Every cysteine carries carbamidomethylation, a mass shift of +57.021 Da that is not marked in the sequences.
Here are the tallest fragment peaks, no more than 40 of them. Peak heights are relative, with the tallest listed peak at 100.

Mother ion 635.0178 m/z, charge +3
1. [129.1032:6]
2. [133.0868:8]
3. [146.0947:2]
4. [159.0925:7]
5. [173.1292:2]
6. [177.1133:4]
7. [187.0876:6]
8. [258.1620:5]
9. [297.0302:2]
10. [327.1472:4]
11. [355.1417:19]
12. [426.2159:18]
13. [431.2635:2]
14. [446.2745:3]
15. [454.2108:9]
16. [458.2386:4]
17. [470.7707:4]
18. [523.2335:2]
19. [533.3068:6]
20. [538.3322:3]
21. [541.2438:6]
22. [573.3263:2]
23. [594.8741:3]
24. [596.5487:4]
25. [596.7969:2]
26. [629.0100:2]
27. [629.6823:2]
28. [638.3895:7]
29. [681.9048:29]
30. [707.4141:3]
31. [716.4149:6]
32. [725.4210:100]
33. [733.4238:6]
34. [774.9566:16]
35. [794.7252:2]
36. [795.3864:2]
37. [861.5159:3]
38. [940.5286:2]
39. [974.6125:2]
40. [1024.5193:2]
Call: (pyro)-QGWVSSSLTLKVTSALSR
Estimated confidence: near certain
Formula: C84H139N23O27 | Monoisotopic mass: 1902.0211 Da | Error: +5.5 ppm | Explained intensity: 80% | Bonds covered: 11 of 17 | Protein match: Basal cell adhesion molecule (BCAM, P50895) | Organism: Homo sapiens
Fragment ions:
159.0925: imm. W
327.1472: a3
355.1417: b3
426.2159: a4
431.2635: y8^2+
446.2745: y4
454.2108: b4
523.2335: b5-H2O
533.3068: y5
538.3322: y10^2+
541.2438: b5
594.8741: y11^2+
629.0100: p-H2O^3+
638.3895: y12^2+
681.9048: y13^2+
716.4149: y14-H2O^2+
725.4210: y14^2+
733.4238: y7
774.9566: y15^2+
861.5159: y8
974.6125: y9
1024.5193: b10-H2O

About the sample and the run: The sample under study is from Homo sapiens. The digest was prepared with trypsin. Method used for fragmentation: HCD.